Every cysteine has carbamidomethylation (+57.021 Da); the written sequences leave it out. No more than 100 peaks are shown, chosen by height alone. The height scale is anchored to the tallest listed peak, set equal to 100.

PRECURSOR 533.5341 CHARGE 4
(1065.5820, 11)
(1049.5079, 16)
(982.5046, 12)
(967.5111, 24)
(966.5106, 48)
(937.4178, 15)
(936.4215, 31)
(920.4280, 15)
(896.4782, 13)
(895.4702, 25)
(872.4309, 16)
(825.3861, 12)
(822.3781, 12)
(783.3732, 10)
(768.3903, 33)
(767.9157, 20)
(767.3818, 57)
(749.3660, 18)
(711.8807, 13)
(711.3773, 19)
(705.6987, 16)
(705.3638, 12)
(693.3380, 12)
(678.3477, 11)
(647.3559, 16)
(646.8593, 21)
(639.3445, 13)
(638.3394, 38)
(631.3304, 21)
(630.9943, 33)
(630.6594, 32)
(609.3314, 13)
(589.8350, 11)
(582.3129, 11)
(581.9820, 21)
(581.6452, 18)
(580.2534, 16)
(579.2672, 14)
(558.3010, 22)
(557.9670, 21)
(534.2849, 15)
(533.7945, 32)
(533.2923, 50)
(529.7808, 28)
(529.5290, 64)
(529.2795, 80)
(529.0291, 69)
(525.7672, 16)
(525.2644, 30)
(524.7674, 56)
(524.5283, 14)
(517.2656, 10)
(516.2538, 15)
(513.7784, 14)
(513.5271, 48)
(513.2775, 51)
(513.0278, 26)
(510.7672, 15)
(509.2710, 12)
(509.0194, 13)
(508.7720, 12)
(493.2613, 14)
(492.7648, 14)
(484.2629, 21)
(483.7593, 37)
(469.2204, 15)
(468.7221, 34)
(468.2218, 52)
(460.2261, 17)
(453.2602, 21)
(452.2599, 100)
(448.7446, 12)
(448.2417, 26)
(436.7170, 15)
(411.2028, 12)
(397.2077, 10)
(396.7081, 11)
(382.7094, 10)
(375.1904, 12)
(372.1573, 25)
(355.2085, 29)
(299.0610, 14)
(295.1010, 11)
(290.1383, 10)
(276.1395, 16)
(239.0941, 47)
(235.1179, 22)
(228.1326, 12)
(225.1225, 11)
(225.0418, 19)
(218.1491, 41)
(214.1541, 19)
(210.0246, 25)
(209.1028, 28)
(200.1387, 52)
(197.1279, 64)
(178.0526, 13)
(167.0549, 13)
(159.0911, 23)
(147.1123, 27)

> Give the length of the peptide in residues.
It contains 18 residues.

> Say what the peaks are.
147.1123 [y1]; 218.1491 [y2]; 355.2085 [y3]; 452.2599 [y4]; 638.3394 [y5]; 767.3818 [y6]; 895.4702 [y7]; 448.2417 [y7^2+]; 966.5106 [y8]; 483.7593 [y8^2+]; 1065.5820 [y9]; 589.8350 [y10^2+]; 646.8593 [y11^2+]; 711.3773 [y12^2+]; 767.9157 [y13^2+]; 557.9670 [y14^3+]; 581.6452 [y15^3+]; 630.6594 [y16^3+]; 460.2261 [b4]; 200.1387 [y2-18]; 749.3660 [y6-18]; 375.1904 [y6-18^2+]; 225.1225 [b2-17]; 372.1573 [b3-17]; 579.2672 [b5-18]; 580.2534 [b5-17]; 290.1383 [b5-18^2+]; 693.3380 [b6-17]; 822.3781 [b7-17]; 411.2028 [b7-18^2+]; 936.4215 [b8-17]; 468.2218 [b8-18^2+]; 1049.5079 [b9-17]; 524.7674 [b9-18^2+]; 214.1541 [a2]; 529.0291 [prec-18^4+]; 529.2795 [prec-17^4+]; 209.1028 [int(AH)]; 228.1326 [int(NL)]; 235.1179 [int(PH)]; 469.2204 [int(LM(ox)AH)]; 159.0911 [W immonium]; 448.7446 [y7^2+ isotope]; 453.2602 [y4 isotope]; 468.7221 [b8-18^2+ isotope]; 484.2629 [y8^2+ isotope]; 525.2644 [b9-18^2+ isotope]; 525.7672 [b9-18^2+ 2nd isotope]; 529.5290 [prec-17^4+ isotope]; 529.7808 [prec-17^4+ 2nd isotope]; 558.3010 [y14^3+ isotope]; 581.9820 [y15^3+ isotope]; 582.3129 [y15^3+ 2nd isotope]; 630.9943 [y16^3+ isotope]; 631.3304 [y16^3+ 2nd isotope]; 639.3445 [y5 isotope]; 647.3559 [y11^2+ isotope]; 711.8807 [y12^2+ isotope]; 768.3903 [y6 isotope]; 896.4782 [y7 isotope]; 937.4178 [b8-17 isotope]; 967.5111 [y8 isotope]

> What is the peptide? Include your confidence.
  QLM(ox)AHLENLVAKEWPHAK [99%]

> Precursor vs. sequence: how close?
Compared with the calculated m/z (533.5334), the error amounts to +1.3 ppm.

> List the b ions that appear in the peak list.
b4.

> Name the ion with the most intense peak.
Assignment for m/z 452.2599: y4, i.e. the last 4 residues (PHAK), charge 1+.